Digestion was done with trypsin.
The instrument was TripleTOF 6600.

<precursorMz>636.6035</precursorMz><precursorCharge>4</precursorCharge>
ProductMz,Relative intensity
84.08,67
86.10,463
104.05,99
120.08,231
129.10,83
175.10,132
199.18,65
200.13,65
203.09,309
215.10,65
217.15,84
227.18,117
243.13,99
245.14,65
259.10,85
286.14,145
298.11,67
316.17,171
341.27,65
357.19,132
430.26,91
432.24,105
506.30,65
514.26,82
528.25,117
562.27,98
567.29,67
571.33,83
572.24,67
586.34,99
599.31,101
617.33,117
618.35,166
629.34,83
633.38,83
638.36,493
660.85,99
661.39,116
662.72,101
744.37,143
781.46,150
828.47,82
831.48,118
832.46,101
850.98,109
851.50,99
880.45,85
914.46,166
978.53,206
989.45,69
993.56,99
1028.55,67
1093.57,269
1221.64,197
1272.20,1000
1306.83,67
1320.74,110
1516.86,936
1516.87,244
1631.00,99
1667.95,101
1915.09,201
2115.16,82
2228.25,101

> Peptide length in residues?
It contains 23 residues.

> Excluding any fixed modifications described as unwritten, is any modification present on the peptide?
No, there is none to report.

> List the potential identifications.
MALLEADVALPVVKDFVNSVKER
Estimated confidence: 99%

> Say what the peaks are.
imm. L/I (86.10); imm. M (104.05); imm. F (120.08); int. LL-28 (199.18); int. LL (227.18); int. LE (243.13); int. ADV (286.14); b3 (316.17); y13^3+ (506.30); y5 (618.35); b6 (629.34); y18^3+ (662.72); b7 (744.37); y7 (831.48); y15^2+ (850.98); b9 (914.46); y8 (978.53); y18^2+ (993.56); y9 (1093.57); y10 (1221.64); precursor^2+ (1272.20); y11 (1320.74); y13 (1516.86); y17 (1915.09); y19 (2115.16); y20 (2228.25)

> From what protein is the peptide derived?
Signal recognition particle protein (ffh, A0AAE2A737), residues 36 to 58.

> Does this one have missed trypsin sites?
The missed-cleavage count is 2, with no cut after K14 and K21.